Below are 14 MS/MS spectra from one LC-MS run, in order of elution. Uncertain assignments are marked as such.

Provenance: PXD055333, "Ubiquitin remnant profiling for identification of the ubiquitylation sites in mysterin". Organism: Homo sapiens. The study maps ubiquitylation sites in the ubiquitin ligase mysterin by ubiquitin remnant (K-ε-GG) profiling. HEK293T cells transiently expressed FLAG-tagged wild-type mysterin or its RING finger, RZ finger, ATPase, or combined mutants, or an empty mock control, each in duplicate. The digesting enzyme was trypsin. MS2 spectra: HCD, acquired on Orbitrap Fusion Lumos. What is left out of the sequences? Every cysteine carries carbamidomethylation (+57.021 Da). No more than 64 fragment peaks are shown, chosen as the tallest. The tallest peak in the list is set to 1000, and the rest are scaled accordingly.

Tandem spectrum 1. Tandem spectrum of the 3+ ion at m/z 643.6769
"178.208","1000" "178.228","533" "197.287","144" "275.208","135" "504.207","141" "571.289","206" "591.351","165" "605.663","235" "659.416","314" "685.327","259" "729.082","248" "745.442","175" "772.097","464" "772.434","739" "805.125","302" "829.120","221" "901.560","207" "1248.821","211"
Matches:
- ERDAVNQNTK[GG]LLQSAK - 90%
Calculated mass: 1928.0076 Da; Intensity explained: 17%; Measured neutral mass: 1928.009 Da
Assignments: {"y(6)": 659.42, "y(7)": 901.56, "b(5)": 571.29, "b(6)": 685.33}

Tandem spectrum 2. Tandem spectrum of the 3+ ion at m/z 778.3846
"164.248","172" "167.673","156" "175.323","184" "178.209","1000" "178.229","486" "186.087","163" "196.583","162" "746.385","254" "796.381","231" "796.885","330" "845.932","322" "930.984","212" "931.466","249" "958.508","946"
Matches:
- GQESAGIVTSDGSSVPTFK[GG]SHK - 50%
- GQESAGIVTSDGSSVPTFKSHK[GG] - 10%
These differ only in where the modification sits.
Measured neutral mass: 2332.132 Da
Assignments, taking the likeliest candidate: {"y(7)": 958.51, "y(14)++": 796.38, "y(15)++": 845.93, "y(17)++": 930.98, "b(2)": 186.09, "y(14)++ isotope": 796.89}

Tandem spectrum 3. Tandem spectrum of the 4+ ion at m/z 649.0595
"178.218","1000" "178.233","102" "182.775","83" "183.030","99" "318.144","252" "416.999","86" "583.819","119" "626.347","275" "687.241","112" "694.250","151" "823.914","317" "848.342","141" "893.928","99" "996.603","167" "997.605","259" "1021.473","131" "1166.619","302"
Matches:
- VNHSYCSVPGYYPSNK[GG]PGVEPK - 60%
Measured neutral mass: 2592.209 Da
Assignments: {"y(6)": 626.35, "y(10)": 1166.62, "y(10)++": 583.82, "y(14)++": 823.91, "b(7)": 848.34, "int(PGY)": 318.14}

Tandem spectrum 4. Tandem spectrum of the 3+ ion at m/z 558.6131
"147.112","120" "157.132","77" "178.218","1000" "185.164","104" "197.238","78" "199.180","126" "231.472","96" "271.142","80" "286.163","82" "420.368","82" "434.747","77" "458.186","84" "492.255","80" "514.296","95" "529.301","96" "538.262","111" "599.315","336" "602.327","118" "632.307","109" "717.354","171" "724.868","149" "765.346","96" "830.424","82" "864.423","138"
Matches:
- K[GG]GEGLPNFDNNNIK - 90%
Calculated mass: 1672.8169 Da; Intensity explained: 28%; Measured neutral mass: 1672.817 Da
Assignments: {"y(1)": 147.11, "y(5)": 602.33, "y(6)": 717.35, "y(7)": 864.42, "y(9)++": 538.26, "b(5)": 599.32}

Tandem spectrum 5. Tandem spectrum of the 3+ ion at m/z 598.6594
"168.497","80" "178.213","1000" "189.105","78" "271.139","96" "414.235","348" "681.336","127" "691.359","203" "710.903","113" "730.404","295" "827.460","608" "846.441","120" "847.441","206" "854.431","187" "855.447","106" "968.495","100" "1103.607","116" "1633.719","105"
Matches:
- MK[GG]FAVYLPPKAETGK - 90%
Calculated mass: 1792.9546 Da; Intensity explained: 48%; Measured neutral mass: 1792.956 Da
Assignments: {"y(7)": 730.40, "y(8)": 827.46, "y(8)++": 414.24, "y(10)": 1103.61, "y(13)++": 710.90, "b(5)": 691.36, "b(6)": 854.43}

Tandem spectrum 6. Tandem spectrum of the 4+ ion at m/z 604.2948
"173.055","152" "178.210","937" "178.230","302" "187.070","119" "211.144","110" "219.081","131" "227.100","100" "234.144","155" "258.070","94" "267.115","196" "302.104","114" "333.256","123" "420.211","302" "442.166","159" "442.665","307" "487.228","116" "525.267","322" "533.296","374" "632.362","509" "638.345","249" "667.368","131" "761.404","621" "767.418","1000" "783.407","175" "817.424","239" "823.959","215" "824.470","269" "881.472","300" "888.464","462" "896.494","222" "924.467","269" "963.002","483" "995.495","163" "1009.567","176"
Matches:
- GDADMYDLPK[GG]KEDALLYQSK - 60%
- GDADMYDLPKK[GG]EDALLYQSK - 30%
These differ only in where the modification sits.
Measured neutral mass: 2413.150 Da
Assignments, taking the likeliest candidate: {"y(2)": 234.14, "y(4)": 525.27, "y(5)": 638.35, "y(12)++": 767.42, "y(13)++": 823.96, "y(14)++": 881.47, "y(15)++": 963.00, "b(2)": 173.06}

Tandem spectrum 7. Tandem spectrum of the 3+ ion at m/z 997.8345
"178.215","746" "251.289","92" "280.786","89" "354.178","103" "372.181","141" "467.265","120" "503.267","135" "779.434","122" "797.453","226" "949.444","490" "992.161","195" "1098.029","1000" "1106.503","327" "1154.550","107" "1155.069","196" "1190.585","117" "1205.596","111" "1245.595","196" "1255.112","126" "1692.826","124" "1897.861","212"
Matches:
- EK[GG]IQALPTVPVTEEHVGSGLECPVCK - 60%
Measured neutral mass: 2990.482 Da
Assignments: {"y(4)": 503.27, "y(10)": 1106.50, "y(17)": 1897.86, "y(17)++": 949.44, "y(20)++": 1098.03, "y(21)++": 1154.55, "b(2)": 372.18, "b(6)": 797.45, "y(23)-NH3++": 1245.60, "b(2)-H2O": 354.18, "b(3)-H2O": 467.27, "b(6)-H2O": 779.43, "precursor-NH3+++": 992.16}

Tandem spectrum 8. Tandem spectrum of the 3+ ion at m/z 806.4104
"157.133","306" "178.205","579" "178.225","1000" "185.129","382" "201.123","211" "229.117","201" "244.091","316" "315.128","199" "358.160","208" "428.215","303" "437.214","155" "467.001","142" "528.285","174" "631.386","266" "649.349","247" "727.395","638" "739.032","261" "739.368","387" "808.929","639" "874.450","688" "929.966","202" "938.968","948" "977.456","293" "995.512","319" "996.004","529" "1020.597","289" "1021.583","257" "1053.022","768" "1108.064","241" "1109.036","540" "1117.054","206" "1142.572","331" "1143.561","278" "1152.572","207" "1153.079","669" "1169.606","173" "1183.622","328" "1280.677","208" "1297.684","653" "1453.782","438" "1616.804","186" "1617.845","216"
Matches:
- IAQDLEMYGVNYFEIKNKK[GG] - 65%
- IAQDLEMYGVNYFEIKNK[GG]K - 20%
- IAQDLEMYGVNYFEIK[GG]NKK - 15%
These differ only in where the modification sits.
Measured neutral mass: 2416.209 Da
Assignments, taking the likeliest candidate: {"y(4)": 631.39, "y(9)": 1297.68, "y(9)++": 649.35, "y(11)": 1453.78, "y(11)++": 727.40, "y(12)++": 808.93, "y(13)++": 874.45, "y(14)++": 938.97, "y(15)++": 995.51, "y(16)++": 1053.02, "y(17)++": 1117.05, "y(18)++": 1152.57, "b(2)": 185.13, "b(4)": 428.22, "y(9)-NH3": 1280.68, "y(14)-H2O++": 929.97, "y(18)-H2O++": 1143.56, "a(2)": 157.13, "int(DL-CO)": 201.12, "int(DL)": 229.12, "int(QD)": 244.09, "int(AQD)": 315.13, "int(DLE)": 358.16}

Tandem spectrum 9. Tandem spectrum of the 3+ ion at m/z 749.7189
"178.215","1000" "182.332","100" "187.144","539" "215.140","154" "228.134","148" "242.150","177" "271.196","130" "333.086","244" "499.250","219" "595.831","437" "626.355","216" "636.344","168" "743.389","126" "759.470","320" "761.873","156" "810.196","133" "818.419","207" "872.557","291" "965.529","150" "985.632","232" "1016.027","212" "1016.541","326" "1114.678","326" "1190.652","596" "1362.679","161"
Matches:
- GDINVLLCGDPGTAKSQFLK[GG] - 80%
- GDINVLLCGDPGTAK[GG]SQFLK - 10%
These differ only in where the modification sits.
Measured neutral mass: 2246.135 Da
Assignments, taking the likeliest candidate: {"y(10)": 1190.65, "y(10)++": 595.83, "y(12)": 1362.68, "y(13)++": 761.87, "y(14)++": 818.42, "b(5)": 499.25, "int(CGD)": 333.09}

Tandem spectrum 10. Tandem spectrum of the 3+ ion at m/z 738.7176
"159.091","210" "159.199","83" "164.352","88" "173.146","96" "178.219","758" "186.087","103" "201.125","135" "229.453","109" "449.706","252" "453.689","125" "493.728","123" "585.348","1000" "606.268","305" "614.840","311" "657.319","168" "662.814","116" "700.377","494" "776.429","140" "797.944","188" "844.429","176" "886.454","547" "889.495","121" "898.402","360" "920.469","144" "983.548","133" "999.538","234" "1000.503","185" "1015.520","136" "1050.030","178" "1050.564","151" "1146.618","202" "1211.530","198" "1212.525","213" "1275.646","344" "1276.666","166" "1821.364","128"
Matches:
- ANPTQLNTVEFLWDPAK[GG]R - 90%
Calculated mass: 2213.1229 Da; Intensity explained: 37%; Measured neutral mass: 2213.131 Da
Assignments: {"y(4)": 585.35, "y(5)": 700.38, "y(6)": 886.45, "y(7)": 999.54, "y(8)": 1146.62, "y(9)": 1275.65, "b(2)": 186.09, "immonium W": 159.09}

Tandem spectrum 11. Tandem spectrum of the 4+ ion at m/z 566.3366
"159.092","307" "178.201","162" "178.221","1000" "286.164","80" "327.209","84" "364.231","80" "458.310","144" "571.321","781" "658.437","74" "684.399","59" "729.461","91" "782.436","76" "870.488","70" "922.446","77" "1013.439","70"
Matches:
- LLHPPSHWPLIK[GG]ATVGLIR - 90%
Calculated mass: 2261.3161 Da; Intensity explained: 24%; Measured neutral mass: 2261.317 Da
Assignments: {"y(4)": 458.31, "y(6)": 658.44, "y(7)": 729.46, "b(3)": 364.23, "b(7)": 782.44, "immonium W": 159.09}

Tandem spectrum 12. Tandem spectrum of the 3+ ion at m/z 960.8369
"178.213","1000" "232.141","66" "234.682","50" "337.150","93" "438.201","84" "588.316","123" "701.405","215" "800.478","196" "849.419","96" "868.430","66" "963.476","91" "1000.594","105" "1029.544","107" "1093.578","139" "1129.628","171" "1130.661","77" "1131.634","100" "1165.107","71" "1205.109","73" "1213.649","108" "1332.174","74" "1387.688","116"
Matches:
- EPQTPTNVIILSEAEEESLVLNK[GG]GR - 90%
Calculated mass: 2879.4876 Da; Intensity explained: 43%; Measured neutral mass: 2879.489 Da
Assignments: {"y(2)": 232.14, "y(4)": 588.32, "y(5)": 701.41, "y(6)": 800.48, "y(8)": 1000.59, "y(9)": 1129.63, "b(10)": 1093.58, "b(3)-H2O": 337.15, "b(4)-H2O": 438.20, "b(8)-H2O": 849.42, "b(9)-NH3": 963.48}

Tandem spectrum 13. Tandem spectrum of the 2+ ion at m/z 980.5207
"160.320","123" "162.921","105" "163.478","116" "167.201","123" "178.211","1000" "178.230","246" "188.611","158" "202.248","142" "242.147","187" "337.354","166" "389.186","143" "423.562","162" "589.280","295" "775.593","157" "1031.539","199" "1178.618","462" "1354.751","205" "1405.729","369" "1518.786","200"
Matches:
- LQEALNLFK[GG]SIWNNR - 90%
Calculated mass: 1959.0326 Da; Intensity explained: 38%; Measured neutral mass: 1959.027 Da
Assignments: {"y(4)": 589.28, "y(7)": 1031.54, "y(8)": 1178.62, "y(10)": 1405.73, "b(2)": 242.15, "b(11)-NH3": 1354.75}

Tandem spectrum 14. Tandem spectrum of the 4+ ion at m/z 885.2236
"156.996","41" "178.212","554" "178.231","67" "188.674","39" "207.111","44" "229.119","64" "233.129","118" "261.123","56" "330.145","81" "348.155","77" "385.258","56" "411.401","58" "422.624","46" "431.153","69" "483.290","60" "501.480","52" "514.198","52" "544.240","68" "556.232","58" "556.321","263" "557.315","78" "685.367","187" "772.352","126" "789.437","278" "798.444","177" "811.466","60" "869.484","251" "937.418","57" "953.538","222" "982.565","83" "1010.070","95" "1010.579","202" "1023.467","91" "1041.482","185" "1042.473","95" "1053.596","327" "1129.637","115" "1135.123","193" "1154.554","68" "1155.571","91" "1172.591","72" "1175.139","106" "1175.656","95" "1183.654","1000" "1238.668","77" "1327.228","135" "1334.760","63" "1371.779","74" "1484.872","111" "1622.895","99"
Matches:
- LDLSNNDISSLPYSLGNLHLK[GG]FLALEGNPLR - 99%
Calculated mass: 3536.8627 Da; Intensity explained: 75%; Measured neutral mass: 3536.865 Da
Assignments: {"y(3)": 385.26, "y(5)": 556.32, "y(6)": 685.37, "y(7)": 798.44, "y(8)": 869.48, "y(9)": 982.57, "y(10)": 1129.64, "y(11)": 1371.78, "y(12)": 1484.87, "y(13)++": 811.47, "y(16)++": 953.54, "y(17)++": 1010.07, "y(18)++": 1053.60, "y(19)++": 1135.12, "y(20)++": 1183.65, "y(20)+++": 789.44, "y(23)++": 1327.23, "b(2)": 229.12, "b(7)": 772.35, "b(11)": 1172.59, "y(20)-NH3++": 1175.14, "b(10)-H2O": 1041.48, "b(10)-NH3": 1042.47, "b(11)-H2O": 1154.55, "b(11)-NH3": 1155.57, "int(PY-CO)": 233.13, "int(PY)": 261.12, "int(PYS-H2O)": 330.15, "int(PYS)": 348.16, "int(SNND)": 431.15, "y(17)++ isotope": 1010.58}